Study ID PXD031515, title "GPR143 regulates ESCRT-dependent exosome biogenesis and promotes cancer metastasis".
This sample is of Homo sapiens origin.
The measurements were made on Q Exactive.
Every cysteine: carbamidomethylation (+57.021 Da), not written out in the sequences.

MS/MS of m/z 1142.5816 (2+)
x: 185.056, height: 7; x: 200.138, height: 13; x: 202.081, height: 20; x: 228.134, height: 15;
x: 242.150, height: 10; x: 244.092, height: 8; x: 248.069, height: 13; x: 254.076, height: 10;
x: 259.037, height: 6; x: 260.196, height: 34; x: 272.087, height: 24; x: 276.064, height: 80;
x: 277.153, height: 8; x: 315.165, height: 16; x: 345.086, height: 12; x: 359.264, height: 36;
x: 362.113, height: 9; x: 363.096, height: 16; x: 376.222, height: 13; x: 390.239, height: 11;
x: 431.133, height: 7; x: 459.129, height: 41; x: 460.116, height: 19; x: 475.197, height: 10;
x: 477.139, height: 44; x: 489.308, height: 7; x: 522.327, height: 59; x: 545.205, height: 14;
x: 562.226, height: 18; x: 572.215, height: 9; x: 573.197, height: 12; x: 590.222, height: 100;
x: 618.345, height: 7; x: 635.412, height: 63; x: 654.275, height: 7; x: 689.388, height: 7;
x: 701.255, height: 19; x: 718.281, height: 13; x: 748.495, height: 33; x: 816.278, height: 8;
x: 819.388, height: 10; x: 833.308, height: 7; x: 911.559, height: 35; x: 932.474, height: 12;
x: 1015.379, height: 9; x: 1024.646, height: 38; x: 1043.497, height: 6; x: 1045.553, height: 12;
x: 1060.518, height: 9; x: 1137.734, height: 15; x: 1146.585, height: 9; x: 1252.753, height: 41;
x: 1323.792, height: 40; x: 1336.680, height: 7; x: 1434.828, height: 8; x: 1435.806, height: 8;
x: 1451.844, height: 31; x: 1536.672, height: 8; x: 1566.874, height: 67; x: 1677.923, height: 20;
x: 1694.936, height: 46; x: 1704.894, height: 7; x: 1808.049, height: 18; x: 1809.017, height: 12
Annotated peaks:
- 260.196: y2 +IK
- 359.264: y3 +V
- 522.327: y4 +Y
- 635.412: y5 +L
- 748.495: y6 +I
- 911.559: y7 +Y
- 1024.646: y8 +L
- 1137.734: y9 +I
- 1252.753: y10 +D
- 1323.792: y11 +A
- 1451.844: y12 +Q
- 1566.874: y13 +D
- 1694.936: y14 +Q
- 276.064: b2 +DC
- 363.096: b3 +S
- 477.139: b4 +N
- 590.222: b5 +L
- 718.281: b6 +Q
- 833.308: b7 +D
- 1536.672: b13
- 1434.828: y12-NH3
- 345.086: b3-H2O
- 459.129: b4-H2O
- 460.116: b4-NH3
- 572.215: b5-H2O
- 573.197: b5-NH3
- 701.255: b6-NH3
- 816.278: b7-NH3
- 1015.379: b9-NH3
- 248.069: a2
- 562.226: a5
- 200.138: NL-CO internal
- 202.081: SN internal
- 228.134: NL internal
- 242.150: LQ internal
- 244.092: QD internal
- 277.153: LY internal
- 315.165: SNL internal
- 362.113: CSN internal
- 376.222: LYV internal
- 390.239: ILY internal
- 475.197: CSNL internal
- 489.308: ILYV internal
ID: DCSNLQDQADILYILYVIK
Posterior probability: 0.99
Mods: only the fixed ones
Elemental formula: C102H162N24O33S
Theoretical neutral mass: 2283.1457 Da
Matched intensity: 84%
Residues whose order the peaks leave open: D1-C2, I18-K19